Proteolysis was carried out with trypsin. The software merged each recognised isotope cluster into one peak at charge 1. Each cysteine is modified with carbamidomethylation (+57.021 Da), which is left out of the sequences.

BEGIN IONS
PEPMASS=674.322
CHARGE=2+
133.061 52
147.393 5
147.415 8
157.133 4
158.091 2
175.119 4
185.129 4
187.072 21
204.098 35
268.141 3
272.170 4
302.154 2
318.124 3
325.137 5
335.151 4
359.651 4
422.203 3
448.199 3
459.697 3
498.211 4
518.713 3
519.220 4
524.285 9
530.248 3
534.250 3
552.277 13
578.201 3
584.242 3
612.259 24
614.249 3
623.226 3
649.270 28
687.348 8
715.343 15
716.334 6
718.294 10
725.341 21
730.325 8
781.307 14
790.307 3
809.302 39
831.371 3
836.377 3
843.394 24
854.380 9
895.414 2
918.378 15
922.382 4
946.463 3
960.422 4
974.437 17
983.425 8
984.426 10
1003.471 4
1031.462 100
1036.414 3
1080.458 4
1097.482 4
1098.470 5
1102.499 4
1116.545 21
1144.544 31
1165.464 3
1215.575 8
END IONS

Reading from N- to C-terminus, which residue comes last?
Asparagine (N)

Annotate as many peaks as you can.
y1 (133.061) | y2 (204.098) | b2 (185.129) | b5 (552.277) | b6 (715.343) | b7 (843.394) | b7^2+ (422.203) | b8 (974.437) | b9 (1031.462) | b10 (1144.544) | b11 (1215.575) | y2-17 (187.072) | a2 (157.133) | a5 (524.285) | a6 (687.348) | a9 (1003.471) | a10 (1116.545) | int(MGL) (302.154)

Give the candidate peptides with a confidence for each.
IAETHYQMGLAN
Match confidence: firm, 99%

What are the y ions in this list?
y1 and y2.

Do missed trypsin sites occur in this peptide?
Missed cleavages: none.